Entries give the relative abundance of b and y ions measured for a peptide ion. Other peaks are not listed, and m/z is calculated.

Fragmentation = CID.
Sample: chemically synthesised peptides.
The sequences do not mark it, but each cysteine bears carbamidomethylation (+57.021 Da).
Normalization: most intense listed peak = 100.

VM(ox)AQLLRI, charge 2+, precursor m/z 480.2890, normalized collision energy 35
```
247.1111   23% [b2]
288.2030   27% [y2]
318.1482   9% [b3]
357.2371   2% [y6++]
401.2871   27% [y3]
414.7416   75% [b7++]
430.7548   15% [y7++]
446.2068   8% [b4]
514.3712   18% [y4]
559.2908   9% [b5]
642.4297   17% [y5]
672.3749   13% [b6]
713.4669   100% [y6]
828.4760   3% [b7]
860.5023   3% [y7]
```

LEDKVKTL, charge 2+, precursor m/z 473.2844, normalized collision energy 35
```
230.6601   1% [y4++]
233.1496   26% [y2]
243.1339   42% [b2]
294.7076   3% [y5++]
352.2211   41% [y6++]
357.2133   4% [b6++]
358.1609   14% [b3]
361.2445   11% [y3]
407.7371   79% [b7++]
416.7424   34% [y7++]
460.3130   27% [y4]
486.2558   14% [b4]
585.3243   30% [b5]
588.4079   22% [y5]
703.4349   100% [y6]
713.4192   56% [b6]
814.4669   9% [b7]
832.4775   17% [y7]
```

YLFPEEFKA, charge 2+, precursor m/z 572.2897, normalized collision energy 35
```
218.1499   3% [y2]
277.1547   49% [b2]
360.6818   1% [y6++]
365.2183   4% [y3]
424.2231   27% [b3]
434.2160   27% [y7++]
494.2609   2% [y4]
521.2758   1% [b4]
527.7659   5% [b8++]
623.3035   1% [y5]
650.3184   2% [b5]
720.3563   77% [y6]
779.3610   5% [b6]
867.4247   100% [y7]
926.4294   8% [b7]
980.5088   2% [y8]
```

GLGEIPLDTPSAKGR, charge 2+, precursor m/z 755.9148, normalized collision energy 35
```
232.1404   1% [y2]
357.1768   6% [b4]
431.2725   1% [y4]
470.2609   11% [b5]
518.3045   2% [y5]
521.2880   21% [y10++]
577.8300   15% [y11++]
615.3573   10% [y6]
642.3513   2% [y12++]
670.8621   9% [y13++]
680.3978   2% [b7]
716.4050   23% [y7]
727.4041   3% [y14++]
795.4247   8% [b8]
831.4319   5% [y8]
896.4724   3% [b9]
944.5160   2% [y9]
1041.5687   100% [y10]
1154.6528   3% [y11]
```

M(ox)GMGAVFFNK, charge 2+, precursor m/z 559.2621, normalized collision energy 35
```
205.0641   11% [b2]
261.1557   22% [y2]
336.1046   28% [b3]
363.2027   3% [y6++]
391.7134   6% [y7++]
393.1261   7% [b4]
408.2242   38% [y3]
457.2336   4% [y8++]
464.1632   28% [b5]
485.7444   6% [y9++]
555.2925   14% [y4]
563.2316   7% [b6]
654.3610   60% [y5]
710.3000   18% [b7]
725.3981   18% [y6]
782.4196   100% [y7]
857.3685   22% [b8]
913.4600   17% [y8]
970.4815   11% [y9]
971.4114   17% [b9]
```

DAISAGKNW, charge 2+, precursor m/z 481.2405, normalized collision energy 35
```
187.0713   12% [b2]
205.0972   8% [y1]
300.1554   40% [b3]
319.1401   6% [y2]
379.1956   2% [b8++]
387.1874   17% [b4]
388.2085   23% [y7++]
447.2350   4% [y3]
458.2245   60% [b5]
504.2565   53% [y4]
515.2460   3% [b6]
575.2936   24% [y5]
643.3409   7% [b7]
662.3256   100% [y6]
757.3839   15% [b8]
775.4097   10% [y7]
```

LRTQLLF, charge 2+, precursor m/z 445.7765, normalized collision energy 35
```
166.0863   47% [y1]
270.1924   4% [b2]
279.1703   13% [y2]
306.6950   3% [b5++]
363.2371   62% [b6++]
392.2544   2% [y3]
499.2987   4% [b4]
612.3828   27% [b5]
621.3607   4% [y5]
725.4669   100% [b6]
```

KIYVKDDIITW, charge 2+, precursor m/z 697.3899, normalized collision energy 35
```
205.0972   4% [y1]
242.1863   3% [b2]
306.1448   41% [y2]
405.2496   5% [b3]
419.2289   3% [y3]
488.2791   3% [b8++]
504.3181   18% [b4]
532.3130   4% [y4]
544.8212   6% [b9++]
595.3450   29% [b10++]
632.4130   10% [b5]
633.3425   4% [y10++]
647.3399   3% [y5]
747.4399   7% [b6]
762.3668   2% [y6]
862.4669   8% [b7]
890.4618   11% [y7]
975.5510   20% [b8]
989.5302   8% [y8]
1088.6350   100% [b9]
1152.5935   31% [y9]
1189.6827   13% [b10]
1265.6776   19% [y10]
```

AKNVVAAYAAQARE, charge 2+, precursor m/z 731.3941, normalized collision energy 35
```
304.1616   3% [y2]
314.1823   4% [b3]
375.1987   5% [y3]
413.2507   8% [b4]
440.2196   2% [y8++]
444.7505   3% [b9++]
475.7382   2% [y9++]
480.2691   1% [b10++]
503.2572   10% [y4]
512.3191   16% [b5]
525.2723   2% [y10++]
544.2984   5% [b11++]
574.2944   17% [y5]
574.8066   5% [y11++]
579.8170   2% [b12++]
583.3562   17% [b6]
645.3315   23% [y6]
654.3933   22% [b7]
657.8675   100% [b13++]
695.8755   10% [y13++]
808.3948   37% [y7]
817.4567   13% [b8]
879.4319   38% [y8]
888.4938   15% [b9]
950.4690   64% [y9]
959.5309   9% [b10]
1049.5375   48% [y10]
1087.5895   7% [b11]
1148.6058   9% [y11]
1158.6266   3% [b12]
1262.6488   20% [y12]
```

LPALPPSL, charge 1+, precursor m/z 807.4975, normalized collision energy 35
```
282.1812   2% [b3]
316.1867   7% [y3]
395.2653   4% [b4]
413.2395   100% [y4]
492.3181   4% [b5]
526.3235   6% [y5]
676.4028   3% [b7]
694.4134   3% [y7]
```